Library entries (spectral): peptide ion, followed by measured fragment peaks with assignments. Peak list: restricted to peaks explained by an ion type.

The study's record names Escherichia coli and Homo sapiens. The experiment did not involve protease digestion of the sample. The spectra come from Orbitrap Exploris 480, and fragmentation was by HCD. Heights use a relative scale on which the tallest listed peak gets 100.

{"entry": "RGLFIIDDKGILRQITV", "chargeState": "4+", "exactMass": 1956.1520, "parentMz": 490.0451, "mz": [118.086, 120.081, 201.123, 219.134, 229.118, 244.129, 299.219, 327.213, 446.288, 474.282, 499.972, 500.303, 542.653, 549.314, 558.315, 559.372, 562.843, 580.348, 587.366, 616.375, 629.361, 672.452, 685.903, 700.450, 729.460, 749.452, 813.478, 815.476, 842.543, 899.566, 930.503], "intensity": [28, 29, 5, 18, 5, 7, 7, 25, 26, 100, 4, 6, 13, 5, 4, 21, 14, 5, 65, 5, 13, 4, 19, 11, 9, 4, 11, 27, 4, 21, 18], "assignment": ["y1+", "Imm-F", "y2-H2O+", "y2+", "int ID", "int DK", "a3+", "b3+", "a4+", "b4+", "b13+++", "b13+++ 13C", "b14+++", "b10-H2O++", "b10++", "a5+", "y10-H2O++", "b15+++", "b5+", "y5+", "y11++", "a6+", "y12++", "b6+", "y6+", "b13++", "b14++", "b7+", "y7+", "y8+", "b8+"]}
ID confidence: very high

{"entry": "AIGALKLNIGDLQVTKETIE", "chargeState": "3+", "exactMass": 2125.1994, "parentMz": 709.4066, "mz": [130.050, 148.061, 157.134, 185.129, 242.151, 313.190, 619.337, 720.379, 754.449, 819.449, 930.491, 931.498, 932.506, 933.536, 1066.634], "intensity": [25, 52, 100, 34, 28, 21, 15, 28, 15, 33, 15, 16, 17, 16, 33], "assignment": ["y1-H2O+", "y1+", "a2+", "b2+", "b3+", "b4+", "y5+", "y6+", "b15++", "y7+", "y8-NH3+", "y8-NH3+ 13C", "y8-NH3+ 13C2", "b18++", "b11+"]}
ID confidence: very high

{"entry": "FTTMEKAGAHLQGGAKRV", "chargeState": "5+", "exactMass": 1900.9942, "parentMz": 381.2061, "mz": [110.072, 120.081, 221.129, 257.161, 388.891, 414.761, 431.589, 483.286, 513.315, 518.284, 547.315, 551.970, 552.304, 582.835, 587.362, 646.880, 711.401, 715.427, 828.513], "intensity": [6, 100, 9, 19, 5, 8, 7, 5, 39, 24, 9, 12, 17, 21, 13, 14, 8, 10, 5], "assignment": ["Imm-H", "Imm-F", "a2+", "y2-NH3+", "y12+++", "y8++", "y13+++", "y9++", "y5-NH3+", "y15+++", "y11++", "y16+++", "y16+++ 13C", "y12++", "y6+", "y13++", "y14++", "y7+", "y8+"]}
ID confidence: very high